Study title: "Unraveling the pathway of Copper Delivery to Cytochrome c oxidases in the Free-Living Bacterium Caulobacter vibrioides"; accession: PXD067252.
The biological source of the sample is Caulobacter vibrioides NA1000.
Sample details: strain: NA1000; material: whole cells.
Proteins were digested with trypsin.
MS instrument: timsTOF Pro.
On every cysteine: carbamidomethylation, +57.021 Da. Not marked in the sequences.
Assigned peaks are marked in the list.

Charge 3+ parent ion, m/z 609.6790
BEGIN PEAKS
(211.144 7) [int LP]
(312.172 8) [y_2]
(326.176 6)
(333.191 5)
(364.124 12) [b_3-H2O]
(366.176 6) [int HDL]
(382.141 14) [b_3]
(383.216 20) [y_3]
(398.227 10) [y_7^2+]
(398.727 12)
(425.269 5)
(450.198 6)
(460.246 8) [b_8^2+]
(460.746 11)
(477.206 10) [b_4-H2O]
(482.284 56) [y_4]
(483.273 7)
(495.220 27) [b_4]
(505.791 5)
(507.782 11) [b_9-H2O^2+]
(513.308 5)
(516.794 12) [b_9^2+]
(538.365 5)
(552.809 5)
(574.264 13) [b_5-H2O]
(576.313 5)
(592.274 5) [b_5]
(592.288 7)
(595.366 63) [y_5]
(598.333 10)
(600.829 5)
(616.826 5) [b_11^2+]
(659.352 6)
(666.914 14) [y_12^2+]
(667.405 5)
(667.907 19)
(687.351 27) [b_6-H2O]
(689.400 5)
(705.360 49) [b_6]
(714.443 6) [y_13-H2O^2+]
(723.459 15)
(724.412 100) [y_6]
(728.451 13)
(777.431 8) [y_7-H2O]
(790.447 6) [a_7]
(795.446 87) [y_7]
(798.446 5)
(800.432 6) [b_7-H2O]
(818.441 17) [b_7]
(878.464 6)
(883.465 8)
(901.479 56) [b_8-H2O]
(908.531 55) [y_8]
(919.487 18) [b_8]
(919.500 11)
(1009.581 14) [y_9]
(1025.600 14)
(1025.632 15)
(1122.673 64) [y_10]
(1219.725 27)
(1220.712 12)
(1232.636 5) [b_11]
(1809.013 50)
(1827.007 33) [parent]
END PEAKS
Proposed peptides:
- EHDLPLLTIAELVAHR | 99%
Mods: none
Formula: C82H135N23O24
Calculated mass: 1826.0050 Da
Precursor error: +5.5 ppm
Backbone bonds with an ion: 12 of 15
Protein match: Multifunctional fusion protein (ribA, A0A0H3C6U2)
Location: 182-197
Order taken from the database: E1-D3, H15-R16